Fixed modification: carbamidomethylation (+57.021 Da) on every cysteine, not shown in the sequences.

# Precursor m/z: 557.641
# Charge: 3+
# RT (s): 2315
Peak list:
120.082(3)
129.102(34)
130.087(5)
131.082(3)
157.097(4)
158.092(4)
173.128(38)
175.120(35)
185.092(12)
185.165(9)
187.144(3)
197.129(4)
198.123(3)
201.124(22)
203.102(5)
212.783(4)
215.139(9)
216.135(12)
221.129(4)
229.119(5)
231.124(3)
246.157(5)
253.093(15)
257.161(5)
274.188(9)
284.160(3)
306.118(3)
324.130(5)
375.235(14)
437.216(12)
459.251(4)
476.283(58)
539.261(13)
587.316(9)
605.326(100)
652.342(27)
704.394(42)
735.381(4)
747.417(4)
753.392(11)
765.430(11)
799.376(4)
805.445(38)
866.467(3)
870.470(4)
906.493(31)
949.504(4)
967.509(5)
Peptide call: SKHDAILTTVETTVR (confidence 95%)
Chemical formula: C71H123N21O25; Calculated mass: 1669.8999 Da; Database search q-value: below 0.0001; Residues the ladder does not order: S1-K2, H3-A5
Matched peaks: 175.120 y1, 274.188 y2, 375.235 y3, 476.283 y4, 605.326 y5, 704.394 y6, 805.445 y7, 906.493 y8, 216.135 b2, 539.261 b5, 652.342 b6, 765.430 b7, 866.467 b8, 967.509 b9, 158.092 y1-NH3, 257.161 y2-NH3, 459.251 y4-NH3, 587.316 y5-H2O, 198.123 b2-H2O, 747.417 b7-H2O, 949.504 b9-H2O, 173.128 internal-TV-CO, 185.092 internal-TT-H2O, 187.144 internal-LT-CO, 197.129 internal-LT-H2O, 201.124 internal-TV, 203.102 internal-TT, 215.139 internal-LT, 229.119 internal-VE, 253.093 internal-HD, 324.130 internal-HDA, 437.216 internal-HDAI

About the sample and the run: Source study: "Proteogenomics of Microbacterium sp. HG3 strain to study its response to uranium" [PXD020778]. The sample material stems from Microbacterium sp. Experimental condition: strain: HG3. Digestion enzyme: trypsin. Tandem mass spectra were obtained on Q Exactive HF.